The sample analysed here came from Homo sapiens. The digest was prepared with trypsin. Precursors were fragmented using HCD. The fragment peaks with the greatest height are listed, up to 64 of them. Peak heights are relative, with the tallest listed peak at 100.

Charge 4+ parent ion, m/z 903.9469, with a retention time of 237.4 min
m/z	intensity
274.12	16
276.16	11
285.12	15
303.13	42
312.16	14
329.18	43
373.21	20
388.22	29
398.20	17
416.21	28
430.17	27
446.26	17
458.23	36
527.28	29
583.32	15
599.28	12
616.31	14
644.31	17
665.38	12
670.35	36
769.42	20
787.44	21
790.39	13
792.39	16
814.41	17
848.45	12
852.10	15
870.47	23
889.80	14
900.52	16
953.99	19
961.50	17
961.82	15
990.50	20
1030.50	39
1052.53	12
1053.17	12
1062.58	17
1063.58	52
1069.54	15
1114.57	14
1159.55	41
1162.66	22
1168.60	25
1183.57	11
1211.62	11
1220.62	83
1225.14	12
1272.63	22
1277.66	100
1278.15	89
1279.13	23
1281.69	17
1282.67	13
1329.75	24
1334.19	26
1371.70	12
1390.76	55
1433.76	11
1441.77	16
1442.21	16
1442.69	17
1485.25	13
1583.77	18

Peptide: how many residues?
Peptide length = 31 residues.

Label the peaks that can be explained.
276.16: y2
446.26: y4
583.32: y5
670.35: y6
769.42: y7
870.47: y8
1030.50: y9
1159.55: y10
1272.63: y11
1371.70: y12
1583.77: y14
792.39: y14(2+)
1114.57: y19(2+)
1220.62: y21(2+)
852.10: y22(3+)
1334.19: y23(2+)
889.80: y23(3+)
961.50: y25(3+)
1485.25: y26(2+)
990.50: y26(3+)
1052.53: y27(3+)
329.18: b3
458.23: b4
644.31: b5
1211.62: y21-H2O(2+)
312.16: b3-NH3
616.31: a5
285.12: int(SSQ-H2O)
303.13: int(SSQ)
416.21: int(SSQI)
430.17: int(NEW)

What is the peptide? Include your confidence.
TLNEWSSQINPDLVREFPDVLEC(+57.02)TVSHAVEK [firm, 99%]

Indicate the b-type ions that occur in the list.
b3, b4 and b5.

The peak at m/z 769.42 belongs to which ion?
The peak at m/z 769.42 is y7: the last 7 residues (VSHAVEK), charge 1+.